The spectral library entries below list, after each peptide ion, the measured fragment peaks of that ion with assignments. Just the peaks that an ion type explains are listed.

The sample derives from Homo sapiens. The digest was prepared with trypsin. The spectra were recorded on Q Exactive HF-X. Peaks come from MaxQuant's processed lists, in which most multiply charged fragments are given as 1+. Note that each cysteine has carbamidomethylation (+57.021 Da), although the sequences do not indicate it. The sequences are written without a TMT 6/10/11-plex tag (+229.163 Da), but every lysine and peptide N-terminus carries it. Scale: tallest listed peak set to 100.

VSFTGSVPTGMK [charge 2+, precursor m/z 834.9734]
120.0810 / 2 <F immonium>
230.1708 / 100 <whole tag>
256.1299 / 3 <internal PTG>
301.2444 / 31 <a1>
329.2396 / 36 <b1>
376.2764 / 26 <y1>
388.2762 / 3 <a2>
398.2608 / 2 <b2-H2O>
416.2714 / 23 <b2>
507.3174 / 6 <y2>
535.3452 / 9 <a3>
545.3300 / 3 <b3-H2O>
563.3402 / 11 <b3>
564.3391 / 17 <y3>
636.3931 / 3 <a4>
646.3752 / 1 <b4-H2O>
664.3868 / 16 <b4>
721.4101 / 11 <b5>
744.4295 / 4 <y5-H2O>
762.4402 / 86 <y5>
780.4473 / 11 <a6>
790.4316 / 9 <b6-H2O>
808.4424 / 38 <b6>
861.5077 / 10 <y6>
879.5159 / 13 <a7>
889.5000 / 9 <b7-H2O>
907.5109 / 20 <b7>
948.5411 / 3 <y7>
1005.5622 / 9 <y8>
1106.6111 / 9 <y9>
1162.6332 / 2 <b10>
1253.6779 / 3 <y10>
1293.6707 / 2 <b11>
1340.7102 / 8 <y11>
1668.9445 / 63 <prec>
Assignment confidence: firm, 99%